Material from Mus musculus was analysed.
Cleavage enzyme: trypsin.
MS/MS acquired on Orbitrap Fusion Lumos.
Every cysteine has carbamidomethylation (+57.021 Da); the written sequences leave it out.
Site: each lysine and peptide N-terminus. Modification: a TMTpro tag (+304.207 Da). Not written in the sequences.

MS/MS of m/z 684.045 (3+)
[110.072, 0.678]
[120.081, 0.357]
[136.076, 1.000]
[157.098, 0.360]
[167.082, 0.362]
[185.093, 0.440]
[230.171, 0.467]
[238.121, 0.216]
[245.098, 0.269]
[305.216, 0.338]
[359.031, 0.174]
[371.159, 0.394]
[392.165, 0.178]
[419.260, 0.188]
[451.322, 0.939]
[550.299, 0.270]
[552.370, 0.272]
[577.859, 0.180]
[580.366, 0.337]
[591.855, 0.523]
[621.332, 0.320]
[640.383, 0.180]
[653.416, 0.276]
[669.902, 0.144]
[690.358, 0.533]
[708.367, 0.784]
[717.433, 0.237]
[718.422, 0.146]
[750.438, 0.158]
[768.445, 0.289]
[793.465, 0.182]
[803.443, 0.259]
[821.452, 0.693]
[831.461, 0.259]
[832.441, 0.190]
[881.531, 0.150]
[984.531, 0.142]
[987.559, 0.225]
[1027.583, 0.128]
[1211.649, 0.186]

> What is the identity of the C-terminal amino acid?
Lysine, K.

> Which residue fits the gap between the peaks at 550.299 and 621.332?
The observed gap, 71.033, agrees with the residue mass of alanine (A), 71.037.

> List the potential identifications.
1) NMASLYGQLDTTK: 0.99

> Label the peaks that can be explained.
136.08 is Imm-Y, 305.22 is tag ion, 419.26 is b1, 451.32 is y1, 550.30 is b2, 552.37 is y2, 621.33 is b3, 653.42 is y3, 690.36 is b4-H2O, 708.37 is b4, 750.44 is y4-H2O, 768.45 is y4, 803.44 is b5-H2O, 821.45 is b5, 881.53 is y5, 1211.65 is y8-H2O

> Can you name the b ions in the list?
b1, b2, b3, b4 and b5.

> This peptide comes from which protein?
Netrin-G1 (Ntng1, Q8R4G0), residues 239 to 251.